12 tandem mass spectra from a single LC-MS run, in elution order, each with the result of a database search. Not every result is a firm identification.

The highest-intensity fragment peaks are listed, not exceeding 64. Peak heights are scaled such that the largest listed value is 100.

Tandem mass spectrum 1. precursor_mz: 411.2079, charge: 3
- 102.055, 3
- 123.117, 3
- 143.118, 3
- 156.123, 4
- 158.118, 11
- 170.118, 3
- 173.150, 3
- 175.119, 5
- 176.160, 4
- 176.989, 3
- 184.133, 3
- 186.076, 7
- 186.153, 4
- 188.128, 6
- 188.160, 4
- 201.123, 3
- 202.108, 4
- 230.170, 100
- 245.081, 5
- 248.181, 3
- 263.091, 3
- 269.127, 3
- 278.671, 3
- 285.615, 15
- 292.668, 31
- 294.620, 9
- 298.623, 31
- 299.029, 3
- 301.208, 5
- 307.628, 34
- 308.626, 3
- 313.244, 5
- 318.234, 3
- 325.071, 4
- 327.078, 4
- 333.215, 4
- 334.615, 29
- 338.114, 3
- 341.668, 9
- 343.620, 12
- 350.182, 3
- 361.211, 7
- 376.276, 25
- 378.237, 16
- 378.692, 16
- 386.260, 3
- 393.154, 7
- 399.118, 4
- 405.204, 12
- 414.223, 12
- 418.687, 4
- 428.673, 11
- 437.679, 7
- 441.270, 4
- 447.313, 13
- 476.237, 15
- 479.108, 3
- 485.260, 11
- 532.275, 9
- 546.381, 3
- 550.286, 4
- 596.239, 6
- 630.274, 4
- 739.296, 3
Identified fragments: 230.17: cleaved tag | 376.28: y1 | 378.69: y5++ | 476.24: b2 | 447.31: y2 | 405.20: p-H2O+++ | 341.67: y4-NH3++ | 361.21: b1 | 333.22: a1 | 350.18: y4++ | 546.38: y3
Best match: [TMT6plex]-MDGDVAK[TMT6plex] with a calcium ion in place of two protons (+37.947 Da); the site is not settled
ID confidence: 90%

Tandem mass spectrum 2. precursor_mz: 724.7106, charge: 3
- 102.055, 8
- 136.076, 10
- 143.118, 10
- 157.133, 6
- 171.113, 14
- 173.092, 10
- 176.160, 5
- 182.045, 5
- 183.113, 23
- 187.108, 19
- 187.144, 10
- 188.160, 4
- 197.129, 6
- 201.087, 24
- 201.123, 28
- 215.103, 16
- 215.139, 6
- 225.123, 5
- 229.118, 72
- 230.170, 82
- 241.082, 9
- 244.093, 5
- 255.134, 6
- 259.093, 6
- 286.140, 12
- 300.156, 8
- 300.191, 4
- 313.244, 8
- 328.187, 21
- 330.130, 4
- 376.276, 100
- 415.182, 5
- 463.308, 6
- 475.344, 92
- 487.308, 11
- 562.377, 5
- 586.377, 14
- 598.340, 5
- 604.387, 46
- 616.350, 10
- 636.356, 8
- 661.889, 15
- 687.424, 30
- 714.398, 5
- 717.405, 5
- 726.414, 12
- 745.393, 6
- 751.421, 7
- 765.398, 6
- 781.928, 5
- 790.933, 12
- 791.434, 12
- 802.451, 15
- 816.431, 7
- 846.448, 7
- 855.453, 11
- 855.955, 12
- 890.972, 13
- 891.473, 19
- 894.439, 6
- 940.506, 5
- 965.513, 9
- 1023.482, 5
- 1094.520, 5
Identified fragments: 376.28: y1 | 475.34: y2 | 230.17: cleaved tag | 229.12: b2 | 604.39: y3 | 687.42: y4-CH4SO | 201.12: a2 | 201.09: internal-AE | 328.19: b3 | 187.11: internal-DV-CO | 215.10: internal-DV | 802.45: y5-CH4SO | 586.38: y3-H2O | 171.11: internal-VA | 286.14: internal-DVA | 487.31: internal-EK[TMT6plex] | 173.09: internal-AE-CO | 136.08: imm Y | 143.12: internal-VA-CO | 616.35: internal-EEK[TMT6plex] | 241.08: internal-EE-H2O | 965.51: y6-CH4SO | 102.06: imm E | 636.36: internal-K[TMT6plex]YD | 300.16: internal-VAE | 751.42: y4 | 765.40: internal-EK[TMT6plex]YD | 745.39: internal-EEEK[TMT6plex] | 259.09: internal-EE | 415.18: internal-DVAE | 598.34: internal-EEK[TMT6plex]-H2O | 300.19: a3 | 330.13: internal-AEE
Best match: IDVAEEEK[TMT6plex]YDM[Oxidation]EVK[TMT6plex]
ID confidence: 80%

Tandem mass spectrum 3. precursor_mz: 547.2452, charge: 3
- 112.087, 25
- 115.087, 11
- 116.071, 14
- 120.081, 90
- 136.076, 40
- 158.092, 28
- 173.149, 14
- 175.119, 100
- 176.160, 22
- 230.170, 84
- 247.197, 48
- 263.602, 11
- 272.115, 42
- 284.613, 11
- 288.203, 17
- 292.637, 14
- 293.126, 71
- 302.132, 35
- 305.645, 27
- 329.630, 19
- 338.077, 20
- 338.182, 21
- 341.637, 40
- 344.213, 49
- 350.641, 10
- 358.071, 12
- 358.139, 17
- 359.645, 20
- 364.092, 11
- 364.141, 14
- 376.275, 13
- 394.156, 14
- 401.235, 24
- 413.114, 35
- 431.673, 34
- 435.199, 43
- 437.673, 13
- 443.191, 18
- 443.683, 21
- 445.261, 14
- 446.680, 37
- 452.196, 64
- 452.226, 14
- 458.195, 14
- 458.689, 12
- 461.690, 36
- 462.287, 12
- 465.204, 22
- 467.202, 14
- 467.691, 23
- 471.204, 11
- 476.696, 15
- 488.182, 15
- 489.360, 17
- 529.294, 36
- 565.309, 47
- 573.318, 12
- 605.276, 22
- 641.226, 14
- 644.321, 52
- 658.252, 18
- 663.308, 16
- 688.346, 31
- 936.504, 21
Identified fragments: 175.12: y1 | 120.08: imm F | 230.17: cleaved tag | 344.21: b1 | 565.31: y4 | 435.20: y3-NH3 | 136.08: imm Y | 688.35: b4 | 158.09: y1-NH3 | 112.09: imm R-NH3 | 467.69: y7-H2O++ | 338.18: y2 | 359.65: y5++ | 476.70: y7++ | 452.23: y3 | 445.26: b2 | 394.16: y6-H2O++ | 573.32: b3 | 350.64: y5-H2O++
Best match: [TMT6plex]-NTQDFSDINYR with a calcium ion in place of two protons (+37.947 Da) (unlocalised)
ID confidence: 90%

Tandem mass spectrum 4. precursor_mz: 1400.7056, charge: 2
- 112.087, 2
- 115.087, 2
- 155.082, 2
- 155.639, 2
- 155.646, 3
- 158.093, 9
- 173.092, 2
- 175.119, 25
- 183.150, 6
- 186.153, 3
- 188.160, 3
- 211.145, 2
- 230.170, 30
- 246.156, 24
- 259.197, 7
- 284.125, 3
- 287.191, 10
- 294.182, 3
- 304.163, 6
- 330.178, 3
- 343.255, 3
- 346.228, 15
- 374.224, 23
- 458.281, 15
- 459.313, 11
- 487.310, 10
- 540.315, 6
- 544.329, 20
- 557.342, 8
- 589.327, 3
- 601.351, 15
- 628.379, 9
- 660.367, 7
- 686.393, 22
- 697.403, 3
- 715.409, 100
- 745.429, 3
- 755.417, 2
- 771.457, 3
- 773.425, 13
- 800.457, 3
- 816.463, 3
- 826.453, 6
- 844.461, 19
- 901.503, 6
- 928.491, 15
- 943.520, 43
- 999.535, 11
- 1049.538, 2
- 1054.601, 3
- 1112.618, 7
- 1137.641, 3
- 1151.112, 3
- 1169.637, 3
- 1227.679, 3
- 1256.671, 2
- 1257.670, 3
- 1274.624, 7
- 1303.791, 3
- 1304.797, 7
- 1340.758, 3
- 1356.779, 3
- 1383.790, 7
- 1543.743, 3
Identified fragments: 230.17: cleaved tag | 175.12: y1 | 246.16: y2 | 374.22: b2 | 544.33: b4 | 928.49: b8 | 346.23: a2 | 601.35: b5 | 999.54: b9 | 459.31: a3 | 287.19: b1 | 487.31: b3 | 158.09: y1-NH3 | 259.20: a1 | 660.37: y6 | 1274.62: y12 | 1112.62: b10 | 1169.64: b11 | 1257.67: b12 M+1 | 284.13: internal-PEG | 589.33: y5 | 1256.67: b12 | 112.09: imm R-NH3
Best match: [TMT6plex]-GSLGGPTEALGSPGNPEGTTEATLEAR with an M+2 precursor
ID confidence: 95%
Calculated monoisotopic mass: 2797.3933 Da | Backbone bonds with an ion: 15 of 26 | From protein: Paxillin (Pxn, A0A1D5RMM8) | Residues the ladder does not order: P6-E8, P13-N15, P16-E21, T23-E25

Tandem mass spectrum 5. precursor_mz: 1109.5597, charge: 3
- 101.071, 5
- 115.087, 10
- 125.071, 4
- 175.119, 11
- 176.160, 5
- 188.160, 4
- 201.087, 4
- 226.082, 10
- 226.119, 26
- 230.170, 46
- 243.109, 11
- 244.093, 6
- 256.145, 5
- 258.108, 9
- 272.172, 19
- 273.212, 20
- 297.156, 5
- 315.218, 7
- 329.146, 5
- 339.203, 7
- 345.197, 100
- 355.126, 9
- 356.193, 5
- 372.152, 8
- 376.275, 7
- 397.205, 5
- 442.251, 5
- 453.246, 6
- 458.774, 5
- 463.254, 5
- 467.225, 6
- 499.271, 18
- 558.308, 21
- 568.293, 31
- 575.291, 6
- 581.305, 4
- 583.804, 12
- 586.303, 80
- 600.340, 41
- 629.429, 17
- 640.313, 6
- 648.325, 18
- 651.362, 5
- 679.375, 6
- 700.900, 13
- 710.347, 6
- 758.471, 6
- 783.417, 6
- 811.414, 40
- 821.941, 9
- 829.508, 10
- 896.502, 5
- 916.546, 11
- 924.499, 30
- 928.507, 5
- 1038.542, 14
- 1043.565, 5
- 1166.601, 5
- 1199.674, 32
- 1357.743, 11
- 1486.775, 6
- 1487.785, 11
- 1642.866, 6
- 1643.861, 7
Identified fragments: 345.20: b1 | 586.30: b4 | 230.17: cleaved tag | 600.34: y8++ | 811.41: b6 | 1199.67: y8 | 568.29: b4-H2O | 924.50: b7 | 226.12: internal-PQ | 558.31: a4 | 272.17: y2 | 499.27: b3 | 629.43: y3 | 1038.54: b8 | 175.12: y1 | 916.55: y6 | 243.11: internal-NQ | 1357.74: y10 | 1487.79: y11 M+1 | 829.51: y5 | 258.11: internal-QE | 821.94: y13++ | 372.15: internal-NQE | 315.22: y3++ | 1643.86: y13 M+1 | 339.20: internal-PQL | 467.23: internal-PGSPQ | 1486.78: y11 | 758.47: y4 | 453.25: internal-PQLN | 679.38: y10++ | 710.35: internal-PQLNQE | 1642.87: y13 | 244.09: internal-ADG | 783.42: a6 | 896.50: a7 | 329.15: internal-QEA | 458.77: y6++ | 442.25: b2 | 356.19: internal-QLN | 928.51: internal-PWSAEK[TMT6plex] | 1166.60: b9 | 101.07: imm Q | 581.31: internal-PQLNQ | 201.09: internal-EA
Best match: [TMT6plex]-DPGSPQLNQEAMADGVEGTPWSAEK[TMT6plex]PR with an M+1 precursor
ID confidence: 99%
Calculated monoisotopic mass: 3324.6450 Da | Backbone bonds with an ion: 18 of 26 | From protein: CapZ-interacting protein (Rcsd1, Q3UZA1) | Residues the ladder does not order: P5-Q6, E10-D14, G15-V16, G18-T19, P20-W21

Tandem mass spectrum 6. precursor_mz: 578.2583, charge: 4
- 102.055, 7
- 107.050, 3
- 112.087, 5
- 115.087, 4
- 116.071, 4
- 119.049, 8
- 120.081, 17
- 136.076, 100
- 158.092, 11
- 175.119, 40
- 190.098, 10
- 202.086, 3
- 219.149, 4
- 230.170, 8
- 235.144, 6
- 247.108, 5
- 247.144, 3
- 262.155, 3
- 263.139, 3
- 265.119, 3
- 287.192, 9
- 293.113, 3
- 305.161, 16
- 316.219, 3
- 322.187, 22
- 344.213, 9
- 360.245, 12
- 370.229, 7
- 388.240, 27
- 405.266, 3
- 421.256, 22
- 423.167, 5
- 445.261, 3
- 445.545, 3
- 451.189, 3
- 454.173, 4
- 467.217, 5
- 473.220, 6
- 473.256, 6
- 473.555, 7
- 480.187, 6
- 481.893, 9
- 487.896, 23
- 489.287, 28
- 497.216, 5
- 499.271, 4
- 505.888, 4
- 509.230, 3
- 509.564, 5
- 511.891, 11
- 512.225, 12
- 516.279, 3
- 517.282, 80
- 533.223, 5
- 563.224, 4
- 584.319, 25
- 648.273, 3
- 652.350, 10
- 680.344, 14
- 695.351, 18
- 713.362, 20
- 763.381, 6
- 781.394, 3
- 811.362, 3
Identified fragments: 136.08: imm Y | 517.28: b3 | 175.12: y1 | 489.29: a3 | 388.24: b2 | 584.32: y4 | 322.19: y2 | 421.26: y3 | 713.36: y5 | 695.35: y5-H2O | 120.08: imm F | 305.16: y2-NH3 | 680.34: b4 | 360.25: a2 | 158.09: y1-NH3 | 652.35: a4 | 287.19: b1 | 230.17: cleaved tag | 102.06: imm E | 370.23: b2-H2O | 763.38: b5-H2O | 235.14: internal-YV-CO | 112.09: imm R-NH3 | 247.11: internal-YT-H2O | 219.15: internal-VF-CO | 499.27: b3-H2O | 563.22: y9++ | 263.14: internal-YV | 265.12: internal-YT | 293.11: internal-EY | 781.39: b5 | 247.14: internal-VF
Best match: [TMT6plex]-GTEYTM[Oxidation]SGLTTGDEYVFR plus a calcium ion in place of two protons (+37.947 Da), site not determined
ID confidence: 90%
From protein: Titin (Ttn, A2ASS6)

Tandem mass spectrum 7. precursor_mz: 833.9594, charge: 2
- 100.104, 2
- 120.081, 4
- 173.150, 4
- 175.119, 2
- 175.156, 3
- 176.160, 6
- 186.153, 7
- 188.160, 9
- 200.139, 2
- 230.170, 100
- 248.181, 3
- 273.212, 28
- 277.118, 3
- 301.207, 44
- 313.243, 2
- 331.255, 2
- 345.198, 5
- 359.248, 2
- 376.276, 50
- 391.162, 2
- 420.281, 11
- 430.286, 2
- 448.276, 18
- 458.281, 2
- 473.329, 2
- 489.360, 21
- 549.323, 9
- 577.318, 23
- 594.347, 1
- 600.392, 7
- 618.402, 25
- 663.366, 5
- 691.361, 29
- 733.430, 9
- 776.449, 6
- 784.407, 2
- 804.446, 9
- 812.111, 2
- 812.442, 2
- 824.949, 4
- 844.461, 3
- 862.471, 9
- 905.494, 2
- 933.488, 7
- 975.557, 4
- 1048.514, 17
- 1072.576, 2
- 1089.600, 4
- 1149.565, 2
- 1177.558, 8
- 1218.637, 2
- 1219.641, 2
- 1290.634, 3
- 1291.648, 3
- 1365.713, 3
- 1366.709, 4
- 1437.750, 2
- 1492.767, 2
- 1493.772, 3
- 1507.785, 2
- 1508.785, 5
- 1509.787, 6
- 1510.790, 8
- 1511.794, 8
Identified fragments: 230.17: cleaved tag | 376.28: y1 | 618.40: y3 | 577.32: b3 | 489.36: y2 | 1048.51: b8 | 549.32: a3 | 1177.56: b9 | 600.39: y3-H2O | 824.95: p-NH3++ | 1089.60: y8 | 1290.63: b10 | 1219.64: y9-NH3 | 359.25: y1-NH3 | 430.29: b2 | 1149.57: a9 | 1218.64: y9-H2O | 1072.58: y8-NH3
Best match: [TMT6plex]-SLM[Oxidation]AANSQELK[TMT6plex] with an M+1 precursor
ID confidence: 90%
Calculated monoisotopic mass: 1664.9173 Da | Backbone bonds with an ion: 5 of 10 | From protein: Suppression of tumorigenicity 18 protein (St18, Q80TY4) | Residues the ladder does not order: S1-L2, A4-Q8

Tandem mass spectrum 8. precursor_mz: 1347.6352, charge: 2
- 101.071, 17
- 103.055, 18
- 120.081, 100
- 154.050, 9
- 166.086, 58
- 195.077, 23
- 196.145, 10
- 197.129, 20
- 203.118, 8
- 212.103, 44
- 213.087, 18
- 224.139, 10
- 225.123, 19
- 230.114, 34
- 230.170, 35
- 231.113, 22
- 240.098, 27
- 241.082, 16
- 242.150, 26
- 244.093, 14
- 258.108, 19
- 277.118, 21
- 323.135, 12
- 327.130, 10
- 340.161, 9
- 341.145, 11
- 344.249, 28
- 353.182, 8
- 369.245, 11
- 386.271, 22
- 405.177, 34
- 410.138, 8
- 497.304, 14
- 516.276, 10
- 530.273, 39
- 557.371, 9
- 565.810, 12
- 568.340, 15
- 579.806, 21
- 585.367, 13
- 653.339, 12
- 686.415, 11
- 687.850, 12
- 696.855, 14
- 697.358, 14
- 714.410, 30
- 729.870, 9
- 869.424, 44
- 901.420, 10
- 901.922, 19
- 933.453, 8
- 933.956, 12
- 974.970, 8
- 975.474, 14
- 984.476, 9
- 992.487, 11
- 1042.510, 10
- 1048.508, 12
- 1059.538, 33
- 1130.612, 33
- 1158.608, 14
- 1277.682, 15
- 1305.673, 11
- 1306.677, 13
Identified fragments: 120.08: imm F | 166.09: y1 | 230.17: cleaved tag | 405.18: y3-H2O | 1130.61: a10 | 1059.54: b9 | 714.41: b5 | 240.10: internal-GAE-H2O | 386.27: b1 | 277.12: y2-H2O | 258.11: internal-GAE | 901.92: b15++ M+1 | 101.07: imm Q | 1277.68: a11 | 568.34: b4-NH3 | 497.30: b3-NH3 | 1158.61: b10 | 697.36: b12++ M+1 | 696.86: b12++ | 1306.68: b11 M+1 | 585.37: b4 | 653.34: b11++ | 687.85: b12-H2O++ | 686.42: a5 | 1305.67: b11 | 901.42: b15++ | 1042.51: b9-NH3 | 557.37: a4 | 410.14: internal-M[Oxidation]FD
Best match: [TMT6plex]-RAGAEGSSNVFSM[Oxidation]FDQTQIQEF
ID confidence: 90%
Calculated monoisotopic mass: 2693.2594 Da | Backbone bonds with an ion: 9 of 21 | From protein: Myosin regulatory light chain 11 (Myl11, P97457) | Termini: one end was not made by the enzyme | Residues the ladder does not order: A2-A4, G6-N9, M13-D15, Q16-E21

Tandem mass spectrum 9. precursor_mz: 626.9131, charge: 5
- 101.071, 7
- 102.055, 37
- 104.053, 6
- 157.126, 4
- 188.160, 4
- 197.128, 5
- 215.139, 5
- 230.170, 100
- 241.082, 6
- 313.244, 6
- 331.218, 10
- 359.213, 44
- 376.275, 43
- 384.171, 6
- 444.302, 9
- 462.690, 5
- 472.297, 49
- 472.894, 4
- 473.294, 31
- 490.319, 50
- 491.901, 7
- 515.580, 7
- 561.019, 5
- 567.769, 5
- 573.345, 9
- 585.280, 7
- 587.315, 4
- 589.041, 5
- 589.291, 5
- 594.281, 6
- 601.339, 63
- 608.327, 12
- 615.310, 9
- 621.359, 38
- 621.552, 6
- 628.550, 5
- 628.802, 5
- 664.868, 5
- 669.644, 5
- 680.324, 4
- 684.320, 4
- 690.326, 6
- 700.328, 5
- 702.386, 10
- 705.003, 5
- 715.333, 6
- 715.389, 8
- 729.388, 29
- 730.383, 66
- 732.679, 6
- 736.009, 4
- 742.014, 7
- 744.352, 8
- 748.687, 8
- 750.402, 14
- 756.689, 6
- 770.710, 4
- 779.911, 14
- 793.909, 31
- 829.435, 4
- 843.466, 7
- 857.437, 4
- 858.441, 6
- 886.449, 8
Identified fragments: 230.17: cleaved tag | 730.38: b4 | 601.34: b3 | 490.32: y2 | 472.30: b2 | 359.21: b1 | 376.28: y1 | 621.36: y3 | 102.06: imm E | 793.91: b11++ | 473.29: y2-NH3 | 729.39: b10++ | 608.33: b8++ | 702.39: a4 | 331.22: a1 | 573.35: a3 | 444.30: a2 | 886.45: b14++ | 585.28: y8-H2O++ | 843.47: b5 | 101.07: imm Q | 594.28: y8++ | 104.05: imm M | 700.33: y11-NH3++ | 664.87: b9++ | 829.44: b12++ | 680.32: y10++
Best match: [TMT6plex]-ELEEISERLEEAGGATSAQIEMNK[TMT6plex] with a calcium ion in place of two protons (+37.947 Da) (unlocalised)
ID confidence: 90%

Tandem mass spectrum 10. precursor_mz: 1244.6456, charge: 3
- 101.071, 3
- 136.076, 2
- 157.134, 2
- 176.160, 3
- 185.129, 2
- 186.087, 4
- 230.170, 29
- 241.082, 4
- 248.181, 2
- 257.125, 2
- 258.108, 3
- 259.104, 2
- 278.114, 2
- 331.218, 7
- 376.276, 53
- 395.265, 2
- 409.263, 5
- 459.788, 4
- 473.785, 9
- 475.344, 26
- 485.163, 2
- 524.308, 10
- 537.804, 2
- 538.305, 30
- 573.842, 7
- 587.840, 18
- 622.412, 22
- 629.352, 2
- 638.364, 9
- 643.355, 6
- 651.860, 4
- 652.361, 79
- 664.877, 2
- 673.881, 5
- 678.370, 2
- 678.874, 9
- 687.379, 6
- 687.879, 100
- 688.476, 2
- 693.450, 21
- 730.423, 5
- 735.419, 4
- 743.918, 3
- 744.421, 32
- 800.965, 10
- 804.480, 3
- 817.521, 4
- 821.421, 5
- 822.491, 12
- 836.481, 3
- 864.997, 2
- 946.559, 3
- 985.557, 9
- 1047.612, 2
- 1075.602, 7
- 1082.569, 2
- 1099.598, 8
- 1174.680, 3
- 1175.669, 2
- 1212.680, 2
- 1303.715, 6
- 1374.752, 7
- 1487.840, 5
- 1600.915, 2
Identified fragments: none made
Best match: no reliable match

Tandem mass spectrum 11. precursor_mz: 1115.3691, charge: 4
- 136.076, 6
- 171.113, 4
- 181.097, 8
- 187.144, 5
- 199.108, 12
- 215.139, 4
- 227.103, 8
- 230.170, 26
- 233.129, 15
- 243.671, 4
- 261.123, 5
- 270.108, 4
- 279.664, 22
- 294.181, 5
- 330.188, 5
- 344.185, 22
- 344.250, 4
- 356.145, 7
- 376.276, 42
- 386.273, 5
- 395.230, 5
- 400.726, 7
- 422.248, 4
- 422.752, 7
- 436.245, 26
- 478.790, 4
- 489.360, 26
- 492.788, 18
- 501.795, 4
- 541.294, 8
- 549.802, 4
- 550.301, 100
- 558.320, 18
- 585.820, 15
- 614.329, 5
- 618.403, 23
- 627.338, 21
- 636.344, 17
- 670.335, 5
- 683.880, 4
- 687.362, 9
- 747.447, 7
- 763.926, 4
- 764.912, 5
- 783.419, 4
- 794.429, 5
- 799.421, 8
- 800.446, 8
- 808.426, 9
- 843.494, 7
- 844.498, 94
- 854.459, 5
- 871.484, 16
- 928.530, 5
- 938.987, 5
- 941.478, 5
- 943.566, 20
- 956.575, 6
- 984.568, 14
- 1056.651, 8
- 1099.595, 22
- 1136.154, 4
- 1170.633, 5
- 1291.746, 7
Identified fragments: 550.30: b8++ | 844.50: y5 | 376.28: y1 | 436.25: b6++ | 230.17: cleaved tag | 489.36: y2 | 618.40: y3 | 344.19: b4++ | 279.66: b3++ | 1099.60: b8 | 627.34: b10-H2O++ | 943.57: y6 | 558.32: b3 | 492.79: b7++ | 636.34: b10++ | 871.48: b6 | 585.82: b9++ | 233.13: internal-PY-CO | 984.57: b7 | 199.11: internal-PT | 687.36: b4 | 808.43: b14++ | 799.42: b14-H2O++ | 541.29: b3-NH3 | 800.45: b5 | 227.10: internal-PE | 181.10: internal-PT-H2O | 1056.65: y7 | 400.73: b5++ | 356.15: internal-PEE | 747.45: y4 | 422.75: y5++ | 1291.75: y18++ | 843.49: a6 | 956.58: a7 | 136.08: imm Y | 670.34: b4-NH3 | 261.12: internal-PY | 764.91: b13++ | 187.14: internal-TI-CO | 386.27: b1 | 1170.63: b9 | 854.46: b6-NH3 | 683.88: b11-H2O++ | 783.42: b5-NH3 | 1136.15: y15++ | 171.11: internal-PT-CO | 215.14: internal-TI
Best match: [TMT6plex]-RGDEIALDATISGSPYPTITWIK[TMT6plex]DENVIVPEEIK[TMT6plex] with an M+1 precursor
ID confidence: 99%
Calculated monoisotopic mass: 4456.4350 Da | Backbone bonds with an ion: 20 of 33 | From protein: Titin (Ttn, A2ASS6) | Residues the ladder does not order: G2-D3, I11-G13, P15-Y16, P17-I19, T20-V27

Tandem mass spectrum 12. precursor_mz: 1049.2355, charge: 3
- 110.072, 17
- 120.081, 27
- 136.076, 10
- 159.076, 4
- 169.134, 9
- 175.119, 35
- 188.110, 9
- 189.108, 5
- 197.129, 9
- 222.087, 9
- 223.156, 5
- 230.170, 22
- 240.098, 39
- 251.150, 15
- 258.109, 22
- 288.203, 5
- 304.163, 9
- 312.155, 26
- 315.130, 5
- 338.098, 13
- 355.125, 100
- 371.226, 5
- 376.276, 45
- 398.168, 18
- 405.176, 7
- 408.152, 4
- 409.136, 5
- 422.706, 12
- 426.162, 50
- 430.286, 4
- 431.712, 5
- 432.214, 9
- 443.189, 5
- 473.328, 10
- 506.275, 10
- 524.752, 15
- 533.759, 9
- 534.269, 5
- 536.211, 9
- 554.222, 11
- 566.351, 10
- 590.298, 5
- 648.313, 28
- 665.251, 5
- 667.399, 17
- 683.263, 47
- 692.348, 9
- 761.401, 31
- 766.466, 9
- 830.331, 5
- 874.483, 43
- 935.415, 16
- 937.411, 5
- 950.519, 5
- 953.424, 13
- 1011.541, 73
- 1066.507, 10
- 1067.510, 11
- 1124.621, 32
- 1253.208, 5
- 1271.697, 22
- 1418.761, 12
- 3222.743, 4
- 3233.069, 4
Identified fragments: 376.28: y1 | 230.17: cleaved tag | 667.40: y3 | 935.42: b6-H2O | 953.42: b6 | 1067.51: b7 M+1 | 1066.51: b7 | 566.35: y2 | 136.08: imm Y | 766.47: y4 | 692.35: b4
Best match: [TMT6plex]-YSPDC[Carbamidomethyl]TIIVVSNPVDILTYVTW[Trp->Kynurenin]K[TMT6plex]
ID confidence: 40%

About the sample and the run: The sample under study is from Mus musculus. Recorded for this sample: strain: C57BL/6 background; material: tibialis anterior muscle; health: mixed: healthy and Duchenne muscular dystrophy models; time: 16 weeks of age; multiplexed genotypes: wild type, mdx, mdx52 (3 mice each); fraction: IEF fraction 23. Proteolytic enzyme: trypsin. How were the spectra acquired? On Q Exactive, using HCD.